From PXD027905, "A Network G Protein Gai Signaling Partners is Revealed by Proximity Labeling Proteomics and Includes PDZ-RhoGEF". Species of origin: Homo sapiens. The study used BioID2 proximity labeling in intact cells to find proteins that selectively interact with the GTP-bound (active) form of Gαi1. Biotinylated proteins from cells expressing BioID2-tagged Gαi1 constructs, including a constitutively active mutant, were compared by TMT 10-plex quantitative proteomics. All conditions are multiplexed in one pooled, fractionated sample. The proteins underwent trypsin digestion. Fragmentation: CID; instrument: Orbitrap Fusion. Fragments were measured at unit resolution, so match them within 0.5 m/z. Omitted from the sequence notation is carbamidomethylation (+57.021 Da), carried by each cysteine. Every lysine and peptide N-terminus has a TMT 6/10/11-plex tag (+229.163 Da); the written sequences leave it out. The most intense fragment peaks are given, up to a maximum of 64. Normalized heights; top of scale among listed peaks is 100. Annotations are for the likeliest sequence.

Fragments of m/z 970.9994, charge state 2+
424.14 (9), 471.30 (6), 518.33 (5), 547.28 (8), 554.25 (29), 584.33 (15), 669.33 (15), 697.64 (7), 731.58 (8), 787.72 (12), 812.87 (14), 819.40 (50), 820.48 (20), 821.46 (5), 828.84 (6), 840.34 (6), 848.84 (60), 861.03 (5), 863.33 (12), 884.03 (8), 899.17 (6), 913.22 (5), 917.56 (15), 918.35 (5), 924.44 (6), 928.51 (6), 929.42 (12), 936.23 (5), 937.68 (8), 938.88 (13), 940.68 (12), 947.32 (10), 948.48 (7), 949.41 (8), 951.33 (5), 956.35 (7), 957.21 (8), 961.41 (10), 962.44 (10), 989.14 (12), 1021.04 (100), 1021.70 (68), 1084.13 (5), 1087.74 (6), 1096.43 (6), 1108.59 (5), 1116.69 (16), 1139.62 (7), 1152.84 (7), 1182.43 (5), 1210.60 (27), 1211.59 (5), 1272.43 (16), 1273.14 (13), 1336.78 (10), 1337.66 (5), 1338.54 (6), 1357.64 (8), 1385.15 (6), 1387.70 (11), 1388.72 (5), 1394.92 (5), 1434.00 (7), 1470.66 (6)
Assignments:
  554.25 y6
  669.33 y7
  1210.60 y12
  1357.64 y13
  1470.66 y14
  471.30 b2
  584.33 b3
  731.58 b4
  1272.43 b9
  1387.70 b10
  1096.43 y11-NH3
  1139.62 b8-H2O
  1211.59 y12 M+1
  1388.72 b10 M+1
Peptide: QLLFPAEEDN(deam)GAGPPR - 99%
Molecular formula: C83[13C]4H134N21[15N]O28
Calculated mass: 1939.9842 Da
Bonds covered: 5 of 15
From protein: Rho guanine nucleotide exchange factor 1 (ARHGEF1, Q92888)
Protein positions: 836-851
Taxon: Homo sapiens
Precursor neutral mass: 1939.984 Da
Order not shown by the fragments: Q1-L2, P5-D9, G11-R16